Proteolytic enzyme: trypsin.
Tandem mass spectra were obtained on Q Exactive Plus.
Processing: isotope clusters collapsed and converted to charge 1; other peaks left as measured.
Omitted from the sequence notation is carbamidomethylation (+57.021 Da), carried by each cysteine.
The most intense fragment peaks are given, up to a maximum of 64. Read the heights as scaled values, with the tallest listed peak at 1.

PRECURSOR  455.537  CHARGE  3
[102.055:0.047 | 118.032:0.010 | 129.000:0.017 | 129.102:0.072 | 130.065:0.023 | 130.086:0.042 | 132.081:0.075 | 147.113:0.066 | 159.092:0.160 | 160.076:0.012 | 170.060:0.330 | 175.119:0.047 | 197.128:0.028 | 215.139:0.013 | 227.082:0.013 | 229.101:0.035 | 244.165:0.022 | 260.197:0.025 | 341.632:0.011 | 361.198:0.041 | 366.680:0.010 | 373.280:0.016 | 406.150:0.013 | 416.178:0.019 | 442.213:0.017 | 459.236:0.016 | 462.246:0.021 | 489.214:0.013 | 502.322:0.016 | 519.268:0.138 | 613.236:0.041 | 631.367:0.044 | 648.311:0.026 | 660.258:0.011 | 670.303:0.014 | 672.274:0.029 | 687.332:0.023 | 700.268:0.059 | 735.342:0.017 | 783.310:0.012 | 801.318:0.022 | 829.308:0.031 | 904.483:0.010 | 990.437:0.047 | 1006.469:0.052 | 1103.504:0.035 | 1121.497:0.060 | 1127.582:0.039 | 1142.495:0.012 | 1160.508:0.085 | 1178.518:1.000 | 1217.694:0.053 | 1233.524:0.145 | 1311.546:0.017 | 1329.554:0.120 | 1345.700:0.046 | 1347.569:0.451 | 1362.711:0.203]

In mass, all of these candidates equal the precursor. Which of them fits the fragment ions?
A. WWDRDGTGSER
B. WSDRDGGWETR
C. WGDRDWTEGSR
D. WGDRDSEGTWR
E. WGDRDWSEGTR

WGDRDSEGTWR (D).

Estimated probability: 99%
Peak annotations: {"102.055": "imm(E)", "159.092": "imm(W)", "175.119": "y1+", "361.198": "y2+", "462.246": "y3+", "519.268": "y4+", "613.236": "b5-NH3+", "648.311": "y5+", "700.268": "b6-NH3+", "735.342": "y6+", "829.308": "b7-NH3+", "1006.469": "y8+", "1121.497": "y9+", "1160.508": "y10-H2O+", "1178.518": "y10+"}